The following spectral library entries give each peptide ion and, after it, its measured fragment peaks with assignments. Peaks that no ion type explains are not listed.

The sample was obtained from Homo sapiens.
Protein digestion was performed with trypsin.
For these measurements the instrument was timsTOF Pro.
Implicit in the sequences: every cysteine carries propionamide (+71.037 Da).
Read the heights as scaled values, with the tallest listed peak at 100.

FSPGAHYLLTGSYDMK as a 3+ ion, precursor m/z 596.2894
278.155	21	y2
363.180	60	int PGAH
526.244	44	int PGAHY
639.327	49	int PGAHYL
664.320	11	y11++
700.297	59	y6
776.880	65	y14++
777.380	100	y14++ 13C
801.344	95	y7
820.398	22	y15++
914.432	47	y8
1027.511	30	y9
1190.576	17	y10
Est. probability: 99%

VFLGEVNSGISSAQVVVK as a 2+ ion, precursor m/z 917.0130
247.146	25	b2
300.156	18	int LGE
345.255	14	y3
360.231	15	b3
444.322	27	y4
447.225	27	int FLGE
518.302	17	a5
546.296	72	b5
555.350	12	y5-NH3
645.364	47	b6
730.445	36	y7
759.404	29	b7
817.476	100	y8
846.431	27	b8
930.573	15	y9
987.580	42	y10
1016.552	11	b10
1074.621	59	y11
1188.653	87	y12
1287.717	29	y13
1473.776	24	y15
Est. probability: 99%

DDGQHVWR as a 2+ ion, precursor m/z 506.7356
231.064	6	b2
299.168	22	y4++
361.198	38	y2
391.711	16	y6++
449.222	20	y7++
460.275	95	y3
497.728	8	prec-H2O++
498.223	14	prec-NH3++
525.207	19	a5
553.202	26	b5
580.299	7	y4-NH3
597.327	100	y4
624.276	9	a6
652.272	17	b6
765.377	10	y6-NH3
782.406	29	y6
Est. probability: 99%